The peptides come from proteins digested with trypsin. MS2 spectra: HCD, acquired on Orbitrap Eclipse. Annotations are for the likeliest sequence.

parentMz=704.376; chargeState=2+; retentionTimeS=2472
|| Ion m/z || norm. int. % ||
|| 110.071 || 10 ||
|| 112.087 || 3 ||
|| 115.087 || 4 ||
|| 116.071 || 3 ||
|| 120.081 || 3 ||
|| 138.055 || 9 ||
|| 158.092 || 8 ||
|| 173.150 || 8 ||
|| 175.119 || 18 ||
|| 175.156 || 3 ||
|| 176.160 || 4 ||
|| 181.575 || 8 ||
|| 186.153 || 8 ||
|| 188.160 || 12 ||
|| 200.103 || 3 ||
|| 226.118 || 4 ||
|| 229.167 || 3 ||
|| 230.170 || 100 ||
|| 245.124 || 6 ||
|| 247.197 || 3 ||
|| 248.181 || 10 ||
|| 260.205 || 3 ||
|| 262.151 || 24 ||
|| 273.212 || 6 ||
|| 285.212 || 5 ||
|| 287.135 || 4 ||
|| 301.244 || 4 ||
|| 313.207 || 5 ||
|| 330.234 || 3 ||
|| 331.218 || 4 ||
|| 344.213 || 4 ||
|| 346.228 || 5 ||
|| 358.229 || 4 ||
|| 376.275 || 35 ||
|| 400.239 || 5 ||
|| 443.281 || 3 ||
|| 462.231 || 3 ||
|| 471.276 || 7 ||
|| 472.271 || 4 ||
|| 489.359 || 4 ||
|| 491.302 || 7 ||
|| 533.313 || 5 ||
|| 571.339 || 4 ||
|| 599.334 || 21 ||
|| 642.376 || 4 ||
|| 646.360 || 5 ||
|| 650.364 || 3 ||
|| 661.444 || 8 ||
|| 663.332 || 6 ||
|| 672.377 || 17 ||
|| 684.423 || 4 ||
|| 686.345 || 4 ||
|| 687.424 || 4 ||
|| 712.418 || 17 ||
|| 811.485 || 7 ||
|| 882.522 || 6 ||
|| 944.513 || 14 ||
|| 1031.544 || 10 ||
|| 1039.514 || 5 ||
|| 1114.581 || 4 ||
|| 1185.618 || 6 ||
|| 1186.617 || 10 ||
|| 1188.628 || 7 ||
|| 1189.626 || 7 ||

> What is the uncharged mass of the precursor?
First m/z − 1.00728, then × 2: 1406.737 Da.

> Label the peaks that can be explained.
175.119 y1
262.151 y2
462.231 y4
944.513 y9
1031.544 y10
663.332 b4
158.092 y1-NH3
245.124 y2-NH3
400.239 b2-CH4SO
471.276 b3-CH4SO
599.334 b4-CH4SO
712.418 b5-CH4SO
811.485 b6-CH4SO
882.522 b7-CH4SO
672.377 parent-CH4SO++
112.087 Imm-R-NH3
230.170 tag ion

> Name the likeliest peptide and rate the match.
[TMT6plex]-M[Oxidation]SAQLVAAESR, probability 99%

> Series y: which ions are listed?
y1, y2, y4, y9 and y10.

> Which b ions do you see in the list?
b4.

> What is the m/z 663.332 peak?
The peak at m/z 663.332 is assigned to b4, which represents the first 4 residues (MSAQ), charge 1+.

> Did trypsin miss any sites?
There are none.